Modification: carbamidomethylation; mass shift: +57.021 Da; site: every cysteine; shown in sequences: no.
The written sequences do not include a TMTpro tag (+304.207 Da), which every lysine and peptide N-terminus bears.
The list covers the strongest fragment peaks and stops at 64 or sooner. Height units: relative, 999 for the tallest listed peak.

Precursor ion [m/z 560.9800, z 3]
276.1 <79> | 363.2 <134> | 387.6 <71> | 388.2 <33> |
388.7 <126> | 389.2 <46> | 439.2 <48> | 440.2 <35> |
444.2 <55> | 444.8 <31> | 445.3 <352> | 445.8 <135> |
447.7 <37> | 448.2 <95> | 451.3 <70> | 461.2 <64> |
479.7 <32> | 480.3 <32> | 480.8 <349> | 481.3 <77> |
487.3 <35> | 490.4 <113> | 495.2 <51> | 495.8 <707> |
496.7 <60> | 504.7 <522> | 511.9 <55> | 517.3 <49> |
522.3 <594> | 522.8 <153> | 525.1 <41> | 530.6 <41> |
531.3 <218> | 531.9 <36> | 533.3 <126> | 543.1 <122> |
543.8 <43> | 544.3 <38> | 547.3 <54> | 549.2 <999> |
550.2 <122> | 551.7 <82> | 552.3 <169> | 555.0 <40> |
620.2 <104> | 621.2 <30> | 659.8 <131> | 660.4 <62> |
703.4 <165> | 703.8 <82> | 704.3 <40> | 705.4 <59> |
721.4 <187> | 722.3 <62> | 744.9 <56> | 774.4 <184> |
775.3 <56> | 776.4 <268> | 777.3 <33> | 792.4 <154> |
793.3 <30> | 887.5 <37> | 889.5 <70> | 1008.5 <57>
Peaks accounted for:
ion	m/z
y2+	276.1
y3+	363.2
y4+	549.2
y5+	620.2
y6+	721.4
y7+	792.4
b4+	705.4
b5+	776.4
b6+	889.5
b6++	445.3
b7++	480.8
b10++	659.8
b11++	703.8
y7-H2O+	774.4
y8-H2O+	887.5
b8-H2O++	522.3
b5++ or y7-NH3++	388.7
b8++ or y4-H2O+	531.3
y4+ 13C	550.2
y5+ 13C	621.2
y6+ 13C	722.3
b5+ 13C	777.3
y7+ 13C	793.3
Hits:
* ATLDAIATAWSTR | confident
Molecular formula: C68[13C]7H122N18[15N]2O23; Precursor mass error: +0.9 ppm; Backbone bonds with an ion: 8 of 12; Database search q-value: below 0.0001; From protein: ABM domain-containing protein (KY5_1827c, A0A291Q5S8); Taxon: Streptomyces formicae; Order taken from the database: A1-D4, T12-R13

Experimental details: Sample species: Streptomyces formicae. Protease: trypsin. The spectra come from Orbitrap Eclipse, and fragmentation was by CID. Expect fragment mass errors of up to 0.5 m/z.